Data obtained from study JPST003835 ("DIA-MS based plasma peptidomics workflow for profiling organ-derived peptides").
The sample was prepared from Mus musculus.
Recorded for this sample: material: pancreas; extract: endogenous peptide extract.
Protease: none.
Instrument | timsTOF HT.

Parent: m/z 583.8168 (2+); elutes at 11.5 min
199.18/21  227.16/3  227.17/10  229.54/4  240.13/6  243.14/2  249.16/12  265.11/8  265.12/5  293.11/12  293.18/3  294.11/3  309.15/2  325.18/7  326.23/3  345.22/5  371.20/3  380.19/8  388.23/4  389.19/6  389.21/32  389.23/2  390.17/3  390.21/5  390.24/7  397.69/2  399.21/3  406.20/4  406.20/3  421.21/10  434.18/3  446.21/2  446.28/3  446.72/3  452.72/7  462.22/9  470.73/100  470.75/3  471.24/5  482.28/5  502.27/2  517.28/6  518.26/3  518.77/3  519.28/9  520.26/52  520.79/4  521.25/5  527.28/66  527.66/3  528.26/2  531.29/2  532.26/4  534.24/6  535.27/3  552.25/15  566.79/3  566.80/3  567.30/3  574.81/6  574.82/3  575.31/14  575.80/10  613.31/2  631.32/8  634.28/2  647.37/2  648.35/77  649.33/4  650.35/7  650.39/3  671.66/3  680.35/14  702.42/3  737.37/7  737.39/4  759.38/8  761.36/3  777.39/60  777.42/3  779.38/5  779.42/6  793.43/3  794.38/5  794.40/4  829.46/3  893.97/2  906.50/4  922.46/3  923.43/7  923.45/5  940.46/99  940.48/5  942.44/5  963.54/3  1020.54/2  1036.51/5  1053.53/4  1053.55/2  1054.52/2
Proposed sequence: LLYEKMKGGQ 99%
Mods: none; Elemental formula: C52H87N13O15S; Precursor error: +2.2 ppm; Explained intensity: 71%; Bond coverage: 9 of 9; From protein: Neuroendocrine protein 7B2 (Scg5, P12961); Protein positions: 167-176; Taxon: Mus musculus; Observed mass: 1165.619 Da
Peak annotations: 470.73 = y_8++, 940.46 = y_8, 648.35 = y_6, 527.28 = y_9++, 777.39 = y_7, 520.26 = y_5, 389.21 = y_4, 199.18 = a_2, 552.25 = internal YEKM, 575.31 = parent-NH3++, 293.11 = internal YE, 227.17 = b_2, 421.21 = internal YEK, 462.22 = y_8-NH3++, 519.28 = b_4, 759.38 = y_7-H2O, 380.19 = y_7-H2O++, 631.32 = y_6-NH3, 923.43 = y_8-NH3, 390.24 = b_3, 574.81 = parent-H2O++, 517.28 = internal EKMK, 482.28 = b_8++, 1036.51 = y_9-NH3, 406.20 = internal LYE, 906.50 = b_7, 1053.53 = y_9, 963.54 = b_8, 922.46 = y_8-H2O, 518.26 = y_9-H2O++, 502.27 = b_9-NH3++, 1020.54 = b_9, 647.37 = b_5